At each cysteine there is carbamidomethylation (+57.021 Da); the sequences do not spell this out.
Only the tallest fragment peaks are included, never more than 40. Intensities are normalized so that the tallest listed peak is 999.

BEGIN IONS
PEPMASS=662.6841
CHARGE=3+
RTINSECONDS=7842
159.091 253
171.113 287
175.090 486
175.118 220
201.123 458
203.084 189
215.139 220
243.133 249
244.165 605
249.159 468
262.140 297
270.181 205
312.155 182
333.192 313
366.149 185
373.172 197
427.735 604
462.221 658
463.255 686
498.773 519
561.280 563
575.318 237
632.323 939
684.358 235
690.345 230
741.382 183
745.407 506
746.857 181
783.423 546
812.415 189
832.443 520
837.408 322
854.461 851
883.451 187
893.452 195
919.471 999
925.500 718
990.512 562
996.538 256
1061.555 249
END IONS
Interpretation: LPVDTTGVAAAASSLAVAEDK
Reliability: 0.98
Modifications: none | Elemental formula: C85H144N22O32 | Precursor mass error: -0.6 ppm | Bond coverage: 11 of 20 | Species: Aquifex aeolicus | Specificity: one end was not made by the enzyme
Annotation: 171.113: internal VA | 201.123: internal SL | 262.140: y2+ | 312.155: internal PVD | 373.172: y3-H2O+ | 462.221: y4+ | 632.323: y6+ | 684.358: b7+ | 745.407: y7+ | 783.423: b8+ | 832.443: y8+ | 854.461: b9+ | 919.471: y9+ | 925.500: b10+ | 990.512: y10+ | 996.538: b11+ | 1061.555: y11+

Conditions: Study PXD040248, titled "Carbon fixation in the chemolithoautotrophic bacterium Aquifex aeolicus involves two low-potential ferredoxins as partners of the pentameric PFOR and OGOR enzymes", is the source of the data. In terms of species, the sample is from Aquifex aeolicus. Experimental condition: strain: VF5; material: cells; medium: SME mineral medium with thiosulfate under H2/CO2; time: late exponential phase; extract: total protein extract (5% SDS), S-Trap digestion. Digestion enzyme: trypsin. The instrument was Q Exactive, and the fragmentation method was HCD.